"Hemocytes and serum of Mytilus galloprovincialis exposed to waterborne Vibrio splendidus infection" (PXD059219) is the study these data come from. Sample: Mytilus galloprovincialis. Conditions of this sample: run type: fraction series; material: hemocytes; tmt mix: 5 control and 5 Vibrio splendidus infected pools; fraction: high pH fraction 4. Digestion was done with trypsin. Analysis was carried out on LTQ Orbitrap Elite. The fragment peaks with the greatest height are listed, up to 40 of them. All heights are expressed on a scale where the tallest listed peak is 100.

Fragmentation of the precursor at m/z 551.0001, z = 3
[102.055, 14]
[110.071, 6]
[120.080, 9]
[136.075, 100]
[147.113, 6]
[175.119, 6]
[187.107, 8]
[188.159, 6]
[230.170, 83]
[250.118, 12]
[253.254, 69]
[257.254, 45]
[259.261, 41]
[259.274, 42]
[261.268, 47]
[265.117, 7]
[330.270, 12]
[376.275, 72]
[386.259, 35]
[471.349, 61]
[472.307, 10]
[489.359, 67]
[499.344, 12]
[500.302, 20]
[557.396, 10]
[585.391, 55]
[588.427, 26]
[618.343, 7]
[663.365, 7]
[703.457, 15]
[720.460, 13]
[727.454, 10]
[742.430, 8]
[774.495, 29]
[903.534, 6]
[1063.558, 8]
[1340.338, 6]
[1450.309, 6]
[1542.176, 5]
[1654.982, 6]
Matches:
  LK(+229.16)NYEADVLK(+229.16) 99%
Modifications: a TMT 6/10/11-plex tag on K2 and a TMT 6/10/11-plex tag on K10; Theoretical neutral mass: 1649.9758 Da; Precursor mass error: +1.6 ppm; Source protein: Myosin heavy chain (MGAL_10B062845, A0A8B6EPW8); Order not fixed by the main ion series: L1-K2
Assignments:
Y immonium 136.075
intact tag 230.170
y1 376.275
y2 489.359
b2 471.349
b3 585.391
y5 774.495
y3 588.427
y4 703.457
E immonium 102.055
a3 557.396
internal K(+229.16)N 472.307
b7 1063.558
y6 903.534